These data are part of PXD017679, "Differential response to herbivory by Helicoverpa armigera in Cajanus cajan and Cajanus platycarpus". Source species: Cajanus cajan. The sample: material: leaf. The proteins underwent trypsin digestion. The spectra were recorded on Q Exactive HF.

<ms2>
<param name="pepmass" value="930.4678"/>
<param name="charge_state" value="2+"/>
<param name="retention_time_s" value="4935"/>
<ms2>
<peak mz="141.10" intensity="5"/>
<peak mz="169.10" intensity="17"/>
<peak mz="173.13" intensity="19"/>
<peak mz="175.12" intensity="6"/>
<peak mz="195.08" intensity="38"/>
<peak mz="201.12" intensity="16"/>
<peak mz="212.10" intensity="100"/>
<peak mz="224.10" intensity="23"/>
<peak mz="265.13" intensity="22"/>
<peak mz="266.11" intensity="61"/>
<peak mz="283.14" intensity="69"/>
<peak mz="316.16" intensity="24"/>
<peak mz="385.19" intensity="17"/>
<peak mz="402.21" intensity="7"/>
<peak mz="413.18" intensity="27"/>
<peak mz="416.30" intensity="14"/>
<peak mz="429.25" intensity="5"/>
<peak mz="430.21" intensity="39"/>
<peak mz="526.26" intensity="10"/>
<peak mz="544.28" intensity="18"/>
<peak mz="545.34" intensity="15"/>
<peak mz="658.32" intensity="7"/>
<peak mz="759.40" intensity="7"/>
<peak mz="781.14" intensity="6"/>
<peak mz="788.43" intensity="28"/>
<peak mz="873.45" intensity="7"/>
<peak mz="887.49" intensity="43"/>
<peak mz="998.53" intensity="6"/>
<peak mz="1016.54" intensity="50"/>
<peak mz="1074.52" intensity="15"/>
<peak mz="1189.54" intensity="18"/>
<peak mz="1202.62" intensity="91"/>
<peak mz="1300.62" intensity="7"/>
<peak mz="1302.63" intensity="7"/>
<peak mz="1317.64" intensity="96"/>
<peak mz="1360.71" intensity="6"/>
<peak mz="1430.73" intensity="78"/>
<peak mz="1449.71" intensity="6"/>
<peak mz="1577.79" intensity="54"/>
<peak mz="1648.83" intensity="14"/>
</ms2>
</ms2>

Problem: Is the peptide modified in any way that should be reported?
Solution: No modifications to list.

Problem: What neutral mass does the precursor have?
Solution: 1858.921 Da, obtained as 2 × (m/z − 1.00728).

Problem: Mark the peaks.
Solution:
y3: 416.30
y4: 545.34
y6: 788.43
y7: 887.49
y8: 1016.54
y9: 1202.62
y10: 1317.64
y11: 1430.73
y12: 1577.79
y13: 1648.83
y14^2+: 873.45
b2: 212.10
b3: 283.14
b4: 430.21
b6: 658.32
y8-18: 998.53
y10-17: 1300.62
b2-17: 195.08
b3-18: 265.13
b3-17: 266.11
b4-17: 413.18
b5-17: 526.26
a4: 402.21
internal-PA-28: 141.10
internal-PA: 169.10
internal-PAF: 316.16
internal-PAFL: 429.25
internal-PAFLD: 544.28

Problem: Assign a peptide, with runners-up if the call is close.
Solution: NPAFLDWEVNEELRK (0.99)

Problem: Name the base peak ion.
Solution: The ion b2 gives the peak at m/z 212.10; it corresponds to the first 2 residues (NP), charge 1+.

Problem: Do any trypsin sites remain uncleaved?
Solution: Yes, 1; the enzyme did not cut after R14.

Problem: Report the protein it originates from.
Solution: Complex III subunit II (KK1_000296, A0A151SH09), residues 182 to 196.